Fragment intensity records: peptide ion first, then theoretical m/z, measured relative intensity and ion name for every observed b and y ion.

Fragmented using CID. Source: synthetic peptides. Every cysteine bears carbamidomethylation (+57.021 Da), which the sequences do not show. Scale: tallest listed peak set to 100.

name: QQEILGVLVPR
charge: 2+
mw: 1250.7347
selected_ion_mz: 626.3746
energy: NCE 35
x: [640.414, 484.324, 272.172, 371.240, 753.498, 980.578, 995.625, 881.509, 583.393, 866.582, 768.425, 612.335, 499.251, 257.124, 386.167, 669.357, 562.345, 498.316, 175.119, 1077.630, 433.795, 1123.683, 377.253, 292.200]
i: [100, 69, 67, 66, 59, 22, 17, 16, 15, 13, 9, 8, 5, 4, 3, 2, 1, 1, 1, 1, 1, 1, 1, 1]
annotation: ["y6", "y4", "y2", "y3", "y7", "b9", "y9", "b8", "y5", "y8", "b7", "b5", "b4", "b2", "b3", "b6", "y10++", "y9++", "y1", "b10", "y8++", "y10", "y7++", "y5++"]

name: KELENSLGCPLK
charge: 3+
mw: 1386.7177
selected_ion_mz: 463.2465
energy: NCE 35
x: [574.302, 407.719, 701.346, 444.734, 351.177, 344.197, 621.313, 687.386, 287.655, 436.230, 357.250, 517.280, 614.314, 564.771, 500.271, 387.713, 516.245, 814.430, 371.229, 147.113, 509.255, 774.418, 307.661, 630.319, 565.797, 259.144, 258.145, 186.118, 260.197, 179.128, 871.452, 129.576, 1031.483, 130.602]
i: [100, 26, 25, 19, 13, 12, 12, 9, 6, 6, 6, 6, 4, 4, 4, 3, 3, 2, 2, 2, 2, 1, 1, 1, 1, 1, 1, 1, 1, 1, 1, 1, 1, 1]
annotation: ["y5", "b7++", "b6", "y8++", "b6++", "y6++", "b11++", "y6", "y5++", "b8++", "y3", "y4", "b5", "b10++", "b4", "y7++", "b9++", "b7", "b3", "y1", "y9++", "y7", "b5++", "y11++", "y10++", "y4++", "b2", "b3++", "y2", "y3++", "b8", "b2++", "b9", "y2++"]

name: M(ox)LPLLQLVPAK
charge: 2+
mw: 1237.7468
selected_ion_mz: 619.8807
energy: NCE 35
x: [978.635, 924.559, 315.203, 489.821, 261.127, 825.490, 414.271, 655.414, 584.348, 527.355, 768.498, 712.406, 471.264, 1092.649, 218.150, 881.582, 358.180, 1091.719, 1021.611, 441.295, 546.363, 264.181, 328.211]
i: [100, 63, 52, 20, 17, 14, 14, 7, 7, 4, 4, 4, 2, 2, 1, 1, 1, 1, 1, 1, 1, 1, 1]
annotation: ["y9", "b8", "y3", "y9++", "b2", "b7", "y4", "y6", "b5", "y5", "y7", "b6", "b4", "b10", "y2", "y8", "b3", "y10", "b9", "y8++", "y10++", "y5++", "y6++"]

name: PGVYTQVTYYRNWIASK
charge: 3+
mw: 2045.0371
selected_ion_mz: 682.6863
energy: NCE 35
x: [815.423, 651.336, 254.150, 600.812, 305.182, 417.213, 700.870, 646.320, 745.388, 950.473, 418.266, 1037.553, 234.145, 906.957, 871.438, 519.280, 718.388, 1301.664, 874.489, 846.436, 518.261, 604.345, 1200.616, 1400.732, 1009.499, 1328.663, 1172.562, 1528.791, 1629.838, 209.637, 1628.786, 1442.706]
i: [100, 15, 13, 9, 7, 6, 6, 5, 4, 4, 3, 3, 3, 3, 3, 3, 3, 3, 3, 2, 2, 2, 2, 1, 1, 1, 1, 1, 1, 1, 1, 1]
annotation: ["y13++", "y10++", "b3", "y9++", "y3", "b4", "y11++", "b6", "b7", "b16++", "y4", "y8", "y2", "b15++", "b14++", "y8++", "y6", "y10", "y7", "b8", "b5", "y5", "y9", "y11", "b9", "b11", "b10", "y12", "y13", "y4++", "b13", "b12"]

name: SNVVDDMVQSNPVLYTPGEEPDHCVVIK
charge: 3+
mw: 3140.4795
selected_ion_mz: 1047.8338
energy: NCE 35
x: [1371.641, 1191.094, 1141.560, 1077.530, 976.993, 740.859, 1421.175, 690.335, 1314.128, 822.390, 878.932, 1256.614, 1034.014, 860.382, 1379.662, 988.440, 967.503, 1480.710, 761.313, 1661.784, 1189.515, 1075.472, 755.423, 1498.721, 1282.610, 1643.773, 1470.709, 1762.832, 515.246, 1096.546, 1385.637, 613.298, 641.808, 400.219, 630.273, 1286.568, 870.450, 484.255, 928.467, 1262.568, 1498.194, 1392.118, 1441.652, 301.151, 1756.857, 1225.588, 1342.584, 548.776, 618.364, 359.265, 458.334, 1952.979, 1527.731, 378.215, 1916.906, 1859.884, 1855.926]
i: [100, 91, 91, 91, 86, 67, 55, 51, 38, 33, 31, 30, 29, 25, 25, 15, 14, 13, 12, 10, 10, 9, 8, 7, 7, 7, 6, 6, 5, 5, 5, 5, 5, 5, 4, 4, 4, 4, 4, 3, 3, 3, 3, 2, 2, 2, 2, 2, 2, 2, 1, 1, 1, 1, 1, 1, 1]
annotation: ["y24++", "y21++", "y20++", "y19++", "y17++", "y13++", "y25++", "y12++", "y23++", "y14++", "y15++", "y22++", "y18++", "b8", "y12", "b9", "y8", "y13", "b7", "b15", "b11", "b10", "y6", "b14", "y11", "y14", "y26++", "b16", "b5", "y9", "b13", "y10++", "y11++", "b4", "b6", "b12", "y7", "y8++", "y16++", "b23++", "b27++", "b25++", "b26++", "b3", "y15", "y10", "b24++", "y9++", "y5", "y3", "y4", "y17", "y27++", "y6++", "b18", "b17", "y16"]

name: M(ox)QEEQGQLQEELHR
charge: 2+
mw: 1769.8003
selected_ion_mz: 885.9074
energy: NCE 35
x: [1109.570, 811.406, 683.347, 924.490, 554.305, 1237.628, 1366.671, 425.262, 812.390, 960.409, 1596.696, 312.178, 534.186, 748.360, 1052.548, 405.144, 1495.714, 662.245, 847.325, 1217.510, 555.289, 1088.468, 1346.553, 1459.637, 276.101, 719.266, 619.318, 798.852, 1623.772, 526.778]
i: [100, 90, 82, 77, 53, 46, 37, 33, 31, 28, 28, 26, 25, 24, 22, 22, 20, 19, 16, 14, 13, 12, 11, 11, 8, 7, 4, 2, 1, 1]
annotation: ["y9", "y6", "y5", "y7", "y4", "y10", "y11", "y3", "y13++", "b8", "b13", "y2", "b4", "y12++", "y8", "b3", "y12", "b5", "b7", "b10", "y9++", "b9", "b11", "b12", "b2", "b6", "y10++", "b13++", "y13", "y8++"]

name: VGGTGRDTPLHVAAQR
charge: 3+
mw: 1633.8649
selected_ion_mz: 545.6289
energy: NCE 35
x: [445.252, 496.785, 643.316, 595.817, 954.500, 341.193, 681.379, 446.262, 739.895, 631.336, 374.215, 528.289, 744.363, 175.119, 660.860, 421.212, 666.855, 711.384, 730.884, 303.178, 794.463, 477.754, 397.735, 632.349, 372.188, 891.516, 554.299, 992.564, 1091.559, 315.166, 322.162, 841.416, 223.130, 544.320, 157.097, 214.119, 1107.591]
i: [100, 85, 72, 60, 51, 48, 31, 30, 23, 18, 15, 15, 14, 8, 5, 5, 5, 5, 5, 5, 5, 4, 4, 4, 2, 2, 1, 1, 1, 1, 1, 1, 1, 1, 1, 1, 1]
annotation: ["y4", "y9++", "b7", "b12++", "b10", "y6++", "y6", "y8++", "y14++", "b13++", "y3", "b6", "b8", "y1", "y12++", "b9++", "b14++", "y13++", "b15++", "y2", "y7", "b10++", "y7++", "y11++", "b5", "y8", "y10++", "y9", "b11", "b4", "b7++", "b9", "y4++", "y5", "b2", "b3", "y10"]

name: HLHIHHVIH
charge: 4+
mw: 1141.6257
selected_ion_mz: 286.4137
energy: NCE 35
x: [253.148, 321.677, 269.161, 156.077, 388.209, 378.219, 319.680, 194.608, 251.150, 335.863, 368.229, 252.482, 259.142, 184.618, 501.293, 298.168, 505.288, 437.743, 213.456, 214.787, 446.749, 169.101, 292.165, 638.352, 126.079, 135.084, 642.347, 130.075]
i: [100, 65, 64, 52, 50, 48, 42, 41, 38, 37, 36, 35, 31, 27, 6, 6, 5, 4, 3, 2, 1, 1, 1, 1, 1, 1, 1, 1]
annotation: ["y4++", "y5++", "y2", "y1", "b3", "y6++", "b5++", "b3++", "b2", "y8+++", "y3", "y6+++", "b6+++", "y3++", "b4", "y7+++", "y4", "b7++", "b5+++", "y5+++", "y7++", "y4+++", "b7+++", "b5", "b2++", "y2++", "y5", "b3+++"]

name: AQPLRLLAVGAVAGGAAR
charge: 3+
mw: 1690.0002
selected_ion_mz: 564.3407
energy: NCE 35
x: [630.893, 431.236, 659.404, 545.840, 595.374, 746.460, 502.273, 723.433, 374.215, 481.811, 432.277, 687.914, 729.400, 758.952, 601.342, 510.322, 672.379, 246.156, 317.193, 962.615, 396.758, 200.103, 414.738, 863.546, 792.509, 1090.673, 506.799, 697.933, 828.469, 899.506, 175.119, 679.425, 365.204, 410.240, 301.174, 340.216, 336.693, 641.391, 1019.636, 187.611, 810.489, 297.156, 251.640, 216.122, 566.341, 1012.590, 1189.742, 1125.674]
i: [100, 49, 34, 26, 24, 21, 18, 15, 13, 11, 10, 8, 7, 7, 6, 5, 3, 3, 3, 2, 1, 1, 1, 1, 1, 1, 1, 1, 1, 1, 1, 1, 1, 1, 1, 1, 1, 1, 1, 1, 1, 1, 1, 1, 1, 1, 1, 1]
annotation: ["b13++", "y5", "b14++", "b11++", "b12++", "y16++", "y6", "b16++", "y4", "b9++", "b8++", "b15++", "y9", "b17++", "y7", "b10++", "y8", "y2", "y3", "b9", "b7++", "b2", "y10++", "b8", "b7", "b11", "y12++", "y15++", "y10", "y11", "y1", "b6", "y9++", "b4", "y7++", "b6++", "y8++", "y14++", "b10", "y4++", "y17++", "b3", "y6++", "y5++", "b5", "y12", "b12", "y13"]

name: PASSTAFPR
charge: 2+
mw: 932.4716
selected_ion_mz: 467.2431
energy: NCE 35
x: [765.389, 591.325, 444.209, 490.277, 836.426, 169.097, 419.240, 678.357, 272.172, 256.129, 343.161, 515.246, 662.314, 175.119, 418.717, 759.367, 383.198, 296.166]
i: [100, 37, 28, 26, 25, 24, 22, 20, 17, 11, 8, 8, 5, 4, 3, 3, 1, 1]
annotation: ["y7", "y5", "b5", "y4", "y8", "b2", "y3", "y6", "y2", "b3", "b4", "b6", "b7", "y1", "y8++", "b8", "y7++", "y5++"]